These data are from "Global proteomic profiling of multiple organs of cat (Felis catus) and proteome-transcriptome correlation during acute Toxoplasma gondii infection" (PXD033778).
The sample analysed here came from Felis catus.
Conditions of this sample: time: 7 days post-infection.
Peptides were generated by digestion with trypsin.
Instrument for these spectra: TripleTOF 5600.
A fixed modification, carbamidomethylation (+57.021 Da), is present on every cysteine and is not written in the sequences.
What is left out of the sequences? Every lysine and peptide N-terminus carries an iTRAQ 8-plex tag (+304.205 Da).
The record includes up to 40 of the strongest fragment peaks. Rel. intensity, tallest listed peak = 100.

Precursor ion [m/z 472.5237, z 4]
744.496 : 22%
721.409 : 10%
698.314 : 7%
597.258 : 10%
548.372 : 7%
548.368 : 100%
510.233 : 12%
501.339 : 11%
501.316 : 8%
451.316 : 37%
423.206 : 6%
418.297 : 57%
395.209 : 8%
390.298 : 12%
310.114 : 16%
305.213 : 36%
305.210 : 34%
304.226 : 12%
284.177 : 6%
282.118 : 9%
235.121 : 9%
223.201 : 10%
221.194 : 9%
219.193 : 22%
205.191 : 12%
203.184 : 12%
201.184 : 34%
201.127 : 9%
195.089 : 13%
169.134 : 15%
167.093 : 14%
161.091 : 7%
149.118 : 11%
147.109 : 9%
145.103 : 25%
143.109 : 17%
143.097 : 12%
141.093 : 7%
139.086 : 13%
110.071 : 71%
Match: ITSDLDGHPVPK [good]
Molecular formula: C70[13C]14H139N21[15N]2O25; Calculated monoisotopic mass: 1886.0723 Da; Precursor error: -3.5 ppm; Protein: Transketolase (TKT, A0ABI7YVR3); Location: 103-114; Organism: Felis catus; Measured neutral mass: 1886.066 Da; Order not fixed by the main ion series: T2-D4, L5-H8, P9-V10
What each peak is: imm(H) = 110.071; intact tag = 305.213; internal DGH = 310.114; a1 = 390.298; b1 = 418.297; y1 = 451.316; b2-18 = 501.339; y2 = 548.372; b4 = 721.409; y4 = 744.496